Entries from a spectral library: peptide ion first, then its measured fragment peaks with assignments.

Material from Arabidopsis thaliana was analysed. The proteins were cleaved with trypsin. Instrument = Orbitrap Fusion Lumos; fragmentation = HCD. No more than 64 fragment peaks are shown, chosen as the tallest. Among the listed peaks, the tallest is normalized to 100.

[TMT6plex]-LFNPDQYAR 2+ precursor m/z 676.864
m/z=110.071 | rel=7
m/z=136.076 | rel=19 | assignment=Y immonium
m/z=158.093 | rel=8 | assignment=y1-NH3
m/z=175.119 | rel=29 | assignment=y1
m/z=175.156 | rel=6
m/z=178.306 | rel=53
m/z=178.316 | rel=36
m/z=188.160 | rel=7
m/z=229.129 | rel=5 | assignment=y2-NH3
m/z=230.170 | rel=100 | assignment=tag ion
m/z=248.181 | rel=7
m/z=273.213 | rel=7
m/z=301.208 | rel=4
m/z=301.245 | rel=13
m/z=315.260 | rel=17 | assignment=a1
m/z=329.239 | rel=18
m/z=341.146 | rel=7 | assignment=int PDQ
m/z=343.255 | rel=26 | assignment=b1
m/z=376.277 | rel=24
m/z=473.330 | rel=11
m/z=477.324 | rel=7
m/z=490.324 | rel=16 | assignment=b2
m/z=519.270 | rel=5 | assignment=y4-H2O
m/z=529.319 | rel=10
m/z=537.280 | rel=59 | assignment=y4
m/z=576.373 | rel=5 | assignment=a3
m/z=578.372 | rel=12
m/z=604.305 | rel=6
m/z=604.368 | rel=39 | assignment=b3
m/z=642.406 | rel=8
m/z=662.385 | rel=9
m/z=662.733 | rel=4
m/z=668.355 | rel=6 | assignment=parent-NH3++
m/z=701.410 | rel=5
m/z=717.385 | rel=7
m/z=749.360 | rel=17 | assignment=y6
m/z=757.432 | rel=44
m/z=775.462 | rel=8
m/z=778.422 | rel=5
m/z=816.448 | rel=38 | assignment=b5
m/z=820.497 | rel=5
m/z=863.403 | rel=8 | assignment=y7
m/z=876.507 | rel=5
m/z=877.519 | rel=7
m/z=892.448 | rel=5
m/z=914.530 | rel=6
m/z=936.023 | rel=5
m/z=937.012 | rel=5
m/z=944.507 | rel=14 | assignment=b6
m/z=1010.471 | rel=28 | assignment=y8
m/z=1024.592 | rel=16
m/z=1038.392 | rel=5
m/z=1079.577 | rel=5 | assignment=a7
m/z=1107.574 | rel=6 | assignment=b7
m/z=1123.554 | rel=11
m/z=1178.581 | rel=6
m/z=1179.602 | rel=6
m/z=1194.592 | rel=13
m/z=1195.595 | rel=24
m/z=1196.596 | rel=36
m/z=1196.705 | rel=9
m/z=1197.718 | rel=10
m/z=1198.713 | rel=14
m/z=1241.624 | rel=6
ID confidence: secure

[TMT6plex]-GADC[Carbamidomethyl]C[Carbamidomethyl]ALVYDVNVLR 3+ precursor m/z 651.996
m/z=110.071 | rel=4
m/z=116.016 | rel=8
m/z=133.043 | rel=9 | assignment=C(cam) immonium
m/z=136.076 | rel=12 | assignment=Y immonium
m/z=175.119 | rel=14 | assignment=y1
m/z=178.308 | rel=43
m/z=178.318 | rel=5
m/z=185.164 | rel=4
m/z=212.103 | rel=6
m/z=230.170 | rel=7 | assignment=tag ion
m/z=235.144 | rel=4
m/z=237.132 | rel=5
m/z=279.099 | rel=4 | assignment=int YD
m/z=283.140 | rel=5
m/z=288.204 | rel=6 | assignment=y2
m/z=297.148 | rel=8
m/z=306.153 | rel=53
m/z=317.148 | rel=9
m/z=325.660 | rel=14
m/z=351.658 | rel=12
m/z=358.228 | rel=6 | assignment=b2
m/z=376.276 | rel=9
m/z=378.167 | rel=5 | assignment=int VYD
m/z=387.177 | rel=24
m/z=387.274 | rel=4 | assignment=y3
m/z=397.163 | rel=4
m/z=428.214 | rel=4 | assignment=int DVNV
m/z=473.256 | rel=28 | assignment=b3
m/z=490.282 | rel=9
m/z=492.205 | rel=4
m/z=501.314 | rel=8 | assignment=y4
m/z=542.278 | rel=6
m/z=559.302 | rel=3
m/z=560.398 | rel=4
m/z=591.280 | rel=4
m/z=600.384 | rel=46 | assignment=y5
m/z=630.682 | rel=6
m/z=633.287 | rel=15 | assignment=b4
m/z=702.309 | rel=45
m/z=704.307 | rel=6
m/z=715.410 | rel=28 | assignment=y6
m/z=746.461 | rel=8
m/z=750.438 | rel=3
m/z=765.322 | rel=7 | assignment=a5
m/z=773.347 | rel=4
m/z=793.318 | rel=25 | assignment=b5
m/z=793.454 | rel=6
m/z=799.910 | rel=4
m/z=836.361 | rel=15 | assignment=a6
m/z=861.445 | rel=4 | assignment=y7-NH3
m/z=864.355 | rel=77 | assignment=b6
m/z=878.376 | rel=4
m/z=878.474 | rel=100 | assignment=y7
m/z=878.573 | rel=4
m/z=909.524 | rel=11
m/z=949.446 | rel=6 | assignment=a7
m/z=977.437 | rel=25 | assignment=b7
m/z=977.543 | rel=54 | assignment=y8
m/z=1076.502 | rel=4 | assignment=b8
m/z=1090.626 | rel=22 | assignment=y9
m/z=1161.664 | rel=6 | assignment=y10
m/z=1955.268 | rel=3
m/z=1957.666 | rel=10
m/z=1959.017 | rel=4
ID confidence: secure

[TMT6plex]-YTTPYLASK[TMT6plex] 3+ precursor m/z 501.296
m/z=110.071 | rel=4
m/z=136.075 | rel=4 | assignment=Y immonium
m/z=157.133 | rel=6 | assignment=int LA-CO
m/z=175.119 | rel=3
m/z=178.310 | rel=13
m/z=185.128 | rel=4 | assignment=int LA
m/z=230.170 | rel=31 | assignment=tag ion
m/z=233.128 | rel=7 | assignment=int PY-CO
m/z=248.181 | rel=4
m/z=261.124 | rel=3 | assignment=int PY
m/z=273.212 | rel=3
m/z=286.657 | rel=3
m/z=317.202 | rel=3
m/z=337.690 | rel=6
m/z=344.214 | rel=4
m/z=352.177 | rel=4
m/z=376.276 | rel=29 | assignment=y1
m/z=393.234 | rel=6 | assignment=b1
m/z=414.291 | rel=3
m/z=430.251 | rel=6
m/z=433.297 | rel=8
m/z=446.247 | rel=4
m/z=447.313 | rel=5
m/z=463.308 | rel=69 | assignment=y2
m/z=473.293 | rel=6
m/z=475.254 | rel=13 | assignment=int TPYL
m/z=476.268 | rel=4 | assignment=b2-H2O
m/z=481.276 | rel=2
m/z=489.287 | rel=3
m/z=494.282 | rel=10 | assignment=b2
m/z=494.924 | rel=3
m/z=495.610 | rel=4
m/z=516.335 | rel=7 | assignment=y3-H2O
m/z=517.283 | rel=4
m/z=520.330 | rel=13
m/z=533.341 | rel=3
m/z=534.310 | rel=3
m/z=534.346 | rel=80 | assignment=y3
m/z=551.303 | rel=9
m/z=567.334 | rel=5 | assignment=a3
m/z=577.319 | rel=38 | assignment=b3-H2O
m/z=594.332 | rel=3
m/z=595.330 | rel=70 | assignment=b3
m/z=602.373 | rel=4
m/z=615.628 | rel=2
m/z=629.420 | rel=4 | assignment=y4-H2O
m/z=632.310 | rel=42
m/z=647.429 | rel=23 | assignment=y4
m/z=648.356 | rel=2
m/z=674.373 | rel=4 | assignment=b4-H2O
m/z=675.356 | rel=3
m/z=703.347 | rel=100
m/z=734.464 | rel=3
m/z=768.437 | rel=4
m/z=788.437 | rel=8
m/z=810.495 | rel=4 | assignment=y5
m/z=811.417 | rel=3
m/z=816.431 | rel=65
m/z=827.451 | rel=22 | assignment=a5
m/z=854.448 | rel=3
m/z=855.446 | rel=60 | assignment=b5
m/z=859.472 | rel=5
m/z=869.480 | rel=3
m/z=887.468 | rel=45
ID confidence: secure

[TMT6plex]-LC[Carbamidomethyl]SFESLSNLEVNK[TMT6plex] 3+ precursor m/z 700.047
m/z=120.081 | rel=18 | assignment=F immonium
m/z=136.076 | rel=5
m/z=173.128 | rel=6 | assignment=int SL-CO
m/z=175.119 | rel=5
m/z=178.311 | rel=42
m/z=183.113 | rel=9 | assignment=int SL-H2O
m/z=199.071 | rel=6
m/z=200.139 | rel=7 | assignment=int NL-CO
m/z=201.123 | rel=9 | assignment=int SL
m/z=202.082 | rel=9 | assignment=int SN
m/z=228.134 | rel=5 | assignment=int NL
m/z=230.170 | rel=42 | assignment=tag ion
m/z=243.134 | rel=8 | assignment=int LE
m/z=270.145 | rel=15
m/z=315.166 | rel=9 | assignment=int LSN
m/z=331.218 | rel=6
m/z=343.254 | rel=7 | assignment=b1
m/z=357.177 | rel=5 | assignment=int NLE
m/z=360.193 | rel=6
m/z=369.197 | rel=5
m/z=376.276 | rel=45 | assignment=y1
m/z=399.188 | rel=7
m/z=433.718 | rel=11
m/z=468.229 | rel=10
m/z=472.307 | rel=7 | assignment=y2-H2O
m/z=473.293 | rel=10 | assignment=y2-NH3
m/z=477.235 | rel=8 | assignment=int FESL
m/z=490.319 | rel=100 | assignment=y2
m/z=503.285 | rel=10 | assignment=b2
m/z=524.771 | rel=8
m/z=541.356 | rel=10
m/z=572.308 | rel=5 | assignment=b3-H2O
m/z=577.293 | rel=9
m/z=589.388 | rel=97 | assignment=y3
m/z=590.318 | rel=26 | assignment=b3
m/z=593.852 | rel=10
m/z=625.853 | rel=5
m/z=640.423 | rel=15
m/z=646.371 | rel=15
m/z=690.856 | rel=19
m/z=709.388 | rel=6 | assignment=a4
m/z=713.438 | rel=7
m/z=718.430 | rel=77 | assignment=y4
m/z=737.386 | rel=36 | assignment=b4
m/z=753.509 | rel=5
m/z=759.450 | rel=7
m/z=828.967 | rel=7
m/z=831.515 | rel=14 | assignment=y5
m/z=838.434 | rel=11 | assignment=a5
m/z=866.429 | rel=62 | assignment=b5
m/z=925.466 | rel=7 | assignment=a6
m/z=928.535 | rel=6 | assignment=y6-NH3
m/z=935.450 | rel=56 | assignment=b6-H2O
m/z=945.556 | rel=10 | assignment=y6
m/z=953.461 | rel=75 | assignment=b6
m/z=1015.563 | rel=6 | assignment=y7-NH3
m/z=1032.592 | rel=9 | assignment=y7
m/z=1048.534 | rel=8 | assignment=b7-H2O
m/z=1066.544 | rel=20 | assignment=b7
m/z=1135.566 | rel=18 | assignment=b8-H2O
m/z=1153.578 | rel=15 | assignment=b8
m/z=1249.608 | rel=7 | assignment=b9-H2O
m/z=1267.618 | rel=22 | assignment=b9
m/z=1957.563 | rel=9
ID confidence: secure

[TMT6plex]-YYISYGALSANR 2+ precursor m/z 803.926
m/z=136.076 | rel=9 | assignment=Y immonium
m/z=148.634 | rel=3
m/z=148.643 | rel=7
m/z=148.653 | rel=4
m/z=148.661 | rel=3
m/z=175.119 | rel=6 | assignment=y1
m/z=178.307 | rel=8
m/z=230.171 | rel=34 | assignment=tag ion
m/z=233.129 | rel=4
m/z=248.181 | rel=3
m/z=299.680 | rel=3
m/z=329.239 | rel=3
m/z=330.182 | rel=4
m/z=343.255 | rel=4
m/z=358.177 | rel=5
m/z=365.240 | rel=17 | assignment=a1
m/z=376.277 | rel=7
m/z=386.272 | rel=3
m/z=393.235 | rel=22 | assignment=b1
m/z=415.198 | rel=3
m/z=431.230 | rel=3
m/z=441.215 | rel=4
m/z=453.731 | rel=3
m/z=459.226 | rel=3
m/z=476.271 | rel=8
m/z=495.774 | rel=3
m/z=496.275 | rel=7
m/z=509.773 | rel=3
m/z=510.274 | rel=4
m/z=521.331 | rel=5
m/z=528.305 | rel=3 | assignment=a2
m/z=540.271 | rel=8
m/z=556.298 | rel=9 | assignment=b2
m/z=560.797 | rel=3
m/z=574.294 | rel=7
m/z=574.796 | rel=12
m/z=575.341 | rel=7
m/z=598.354 | rel=5
m/z=622.820 | rel=10
m/z=623.322 | rel=32
m/z=669.383 | rel=4 | assignment=b3
m/z=671.848 | rel=4
m/z=688.376 | rel=3 | assignment=y7
m/z=739.384 | rel=3
m/z=740.420 | rel=100
m/z=756.416 | rel=4 | assignment=b4
m/z=851.440 | rel=3 | assignment=y8
m/z=938.472 | rel=9 | assignment=y9
m/z=976.500 | rel=6 | assignment=b6
m/z=990.541 | rel=3
m/z=991.544 | rel=4
m/z=1019.537 | rel=4 | assignment=a7
m/z=1047.538 | rel=8 | assignment=b7
m/z=1051.555 | rel=7 | assignment=y10
m/z=1119.583 | rel=6
m/z=1120.587 | rel=14
m/z=1131.549 | rel=3
m/z=1147.577 | rel=9
m/z=1148.583 | rel=18
m/z=1214.618 | rel=8 | assignment=y11
m/z=1377.683 | rel=4
m/z=1448.727 | rel=4
m/z=1449.728 | rel=13
m/z=1450.731 | rel=13
ID confidence: secure

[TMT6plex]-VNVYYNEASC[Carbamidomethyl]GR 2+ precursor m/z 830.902
m/z=112.087 | rel=5 | assignment=R-NH3 immonium
m/z=133.043 | rel=6 | assignment=C(cam) immonium
m/z=136.076 | rel=13 | assignment=Y immonium
m/z=158.093 | rel=10 | assignment=y1-NH3
m/z=175.119 | rel=16 | assignment=y1
m/z=175.156 | rel=4
m/z=176.160 | rel=4
m/z=178.312 | rel=7
m/z=186.153 | rel=4
m/z=188.160 | rel=6
m/z=214.119 | rel=4 | assignment=int NV
m/z=215.114 | rel=4 | assignment=y2-NH3
m/z=230.170 | rel=100 | assignment=tag ion
m/z=232.141 | rel=7 | assignment=y2
m/z=244.093 | rel=6 | assignment=int NE
m/z=248.070 | rel=6 | assignment=int SC[Carbamidomethyl]
m/z=278.114 | rel=6 | assignment=int YN
m/z=301.244 | rel=44 | assignment=a1
m/z=315.131 | rel=4 | assignment=int NEA
m/z=329.239 | rel=43 | assignment=b1
m/z=345.198 | rel=5
m/z=375.145 | rel=14 | assignment=y3-NH3
m/z=377.182 | rel=4 | assignment=int NVY
m/z=392.172 | rel=6 | assignment=y3
m/z=407.157 | rel=4 | assignment=int YNE
m/z=415.288 | rel=8 | assignment=a2
m/z=416.235 | rel=4
m/z=443.282 | rel=54 | assignment=b2
m/z=462.177 | rel=8 | assignment=y4-NH3
m/z=473.329 | rel=6
m/z=479.204 | rel=9 | assignment=y4
m/z=503.267 | rel=5
m/z=514.356 | rel=30 | assignment=a3
m/z=533.215 | rel=5 | assignment=y5-NH3
m/z=542.351 | rel=41 | assignment=b3
m/z=550.241 | rel=33 | assignment=y5
m/z=556.286 | rel=5
m/z=677.419 | rel=6 | assignment=a4
m/z=679.284 | rel=8 | assignment=y6
m/z=705.415 | rel=44 | assignment=b4
m/z=776.301 | rel=8 | assignment=y7-NH3
m/z=785.399 | rel=6
m/z=793.327 | rel=13 | assignment=y7
m/z=821.898 | rel=5 | assignment=parent-H2O++
m/z=822.393 | rel=22 | assignment=parent-NH3++
m/z=840.482 | rel=5 | assignment=a5
m/z=868.478 | rel=23 | assignment=b5
m/z=956.391 | rel=22 | assignment=y8
m/z=982.521 | rel=17 | assignment=b6
m/z=1083.567 | rel=6 | assignment=a7
m/z=1111.564 | rel=18 | assignment=b7
m/z=1119.453 | rel=34 | assignment=y9
m/z=1182.599 | rel=9 | assignment=b8
m/z=1218.521 | rel=16 | assignment=y10
m/z=1269.633 | rel=4 | assignment=b9
m/z=1315.542 | rel=8 | assignment=y11-NH3
m/z=1332.564 | rel=48 | assignment=y11
m/z=1343.534 | rel=5
m/z=1431.632 | rel=14
m/z=1485.650 | rel=5
m/z=1486.652 | rel=9
m/z=1502.669 | rel=17
m/z=1503.670 | rel=52
m/z=1504.671 | rel=62
ID confidence: secure